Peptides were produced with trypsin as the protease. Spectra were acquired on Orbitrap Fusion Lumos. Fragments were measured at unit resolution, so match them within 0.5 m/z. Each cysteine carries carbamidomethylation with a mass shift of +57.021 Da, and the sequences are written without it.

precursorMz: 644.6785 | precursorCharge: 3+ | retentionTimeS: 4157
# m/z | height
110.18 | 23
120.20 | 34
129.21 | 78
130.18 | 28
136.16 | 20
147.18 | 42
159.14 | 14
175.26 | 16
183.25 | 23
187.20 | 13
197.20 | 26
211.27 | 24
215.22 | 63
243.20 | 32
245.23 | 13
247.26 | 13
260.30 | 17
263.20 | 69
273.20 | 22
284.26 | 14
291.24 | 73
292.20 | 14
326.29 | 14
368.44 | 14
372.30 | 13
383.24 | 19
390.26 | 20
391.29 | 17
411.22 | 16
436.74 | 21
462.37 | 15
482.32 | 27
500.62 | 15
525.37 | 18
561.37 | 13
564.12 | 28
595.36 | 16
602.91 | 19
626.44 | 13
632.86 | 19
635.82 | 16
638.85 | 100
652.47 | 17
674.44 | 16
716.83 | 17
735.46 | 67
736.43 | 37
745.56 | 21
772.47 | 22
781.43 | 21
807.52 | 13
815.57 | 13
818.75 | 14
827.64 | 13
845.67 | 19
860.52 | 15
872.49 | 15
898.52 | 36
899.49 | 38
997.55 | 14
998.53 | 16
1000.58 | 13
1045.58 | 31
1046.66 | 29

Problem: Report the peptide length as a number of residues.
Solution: 17 residues.

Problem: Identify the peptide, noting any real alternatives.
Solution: {"ELKEEVGFGAHNLTFLK": "99%"}

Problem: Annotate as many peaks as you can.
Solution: imm. H 110.18; imm. F 120.20; y1-H2O 129.21; y1 147.18; a2 215.22; b2 243.20; y2 260.30; y6++ 368.44; y3-NH3 390.26; b4-H2O 482.32; y11++ 602.91; precursor-H2O+++ 638.85; y12++ 652.47; y13++ 716.83; y6 735.46; y6 M+1 736.43; y14++ 781.43; y15++ 845.67; y7 872.49; y9 1000.58

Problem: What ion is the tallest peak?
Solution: The peak at m/z 638.85 is precursor-H2O+++: the whole peptide after loss of water.